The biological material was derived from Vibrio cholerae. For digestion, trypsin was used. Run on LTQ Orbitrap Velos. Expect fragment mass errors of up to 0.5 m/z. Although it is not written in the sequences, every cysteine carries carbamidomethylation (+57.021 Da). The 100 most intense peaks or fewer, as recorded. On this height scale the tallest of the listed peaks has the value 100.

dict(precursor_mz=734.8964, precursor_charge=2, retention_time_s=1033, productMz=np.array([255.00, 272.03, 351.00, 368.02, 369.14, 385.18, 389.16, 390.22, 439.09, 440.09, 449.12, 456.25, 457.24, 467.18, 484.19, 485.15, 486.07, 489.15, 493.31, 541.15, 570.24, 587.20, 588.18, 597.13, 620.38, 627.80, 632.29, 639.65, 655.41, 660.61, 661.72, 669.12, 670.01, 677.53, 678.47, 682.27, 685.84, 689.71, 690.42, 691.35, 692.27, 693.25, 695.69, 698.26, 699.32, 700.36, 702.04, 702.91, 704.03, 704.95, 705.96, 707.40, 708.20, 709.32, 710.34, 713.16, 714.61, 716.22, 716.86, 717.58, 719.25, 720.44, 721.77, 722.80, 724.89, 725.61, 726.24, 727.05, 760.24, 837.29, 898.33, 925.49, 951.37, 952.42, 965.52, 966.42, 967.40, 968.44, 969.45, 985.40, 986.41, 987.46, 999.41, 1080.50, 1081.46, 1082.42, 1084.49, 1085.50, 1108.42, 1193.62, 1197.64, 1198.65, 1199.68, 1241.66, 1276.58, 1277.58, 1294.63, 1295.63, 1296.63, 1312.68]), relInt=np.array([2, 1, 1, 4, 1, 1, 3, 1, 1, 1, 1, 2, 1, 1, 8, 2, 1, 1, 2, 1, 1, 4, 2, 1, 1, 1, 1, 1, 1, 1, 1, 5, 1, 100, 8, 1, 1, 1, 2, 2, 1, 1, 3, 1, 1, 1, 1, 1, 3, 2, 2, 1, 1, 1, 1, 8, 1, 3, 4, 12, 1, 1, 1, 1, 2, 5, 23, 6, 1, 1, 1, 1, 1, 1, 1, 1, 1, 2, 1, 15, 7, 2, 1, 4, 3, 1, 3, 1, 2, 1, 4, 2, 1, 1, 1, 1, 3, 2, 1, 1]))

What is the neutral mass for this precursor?
Neutral mass: 1467.778 Da; formula: (m/z − 1.00728) × 2.

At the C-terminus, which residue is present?
Arginine (R).

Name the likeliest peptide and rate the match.
DRLVPQQNELTR
Probability correct: 99%

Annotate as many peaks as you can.
389.16 y(3); 985.40 y(8); 493.31 y(8)++; 1084.49 y(9); 1197.64 y(10); 677.53 y(11)++; 484.19 b(4); 1080.50 b(9); 1294.63 b(11); 968.44 y(8)-NH3; 368.02 b(3)-NH3; 369.14 b(3)-NH3 iso1; 390.22 y(3) iso1; 485.15 b(4) iso1; 969.45 y(8)-NH3 iso1; 986.41 y(8) iso1; 1081.46 b(9) iso1; 1085.50 y(9) iso1; 1198.65 y(10) iso1; 1295.63 b(11) iso1

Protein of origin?
Flagellar hook protein FlgE (flgE, A0A5C9Q2I9), residues 94 to 105 (not unique: other genes encoding it, 1).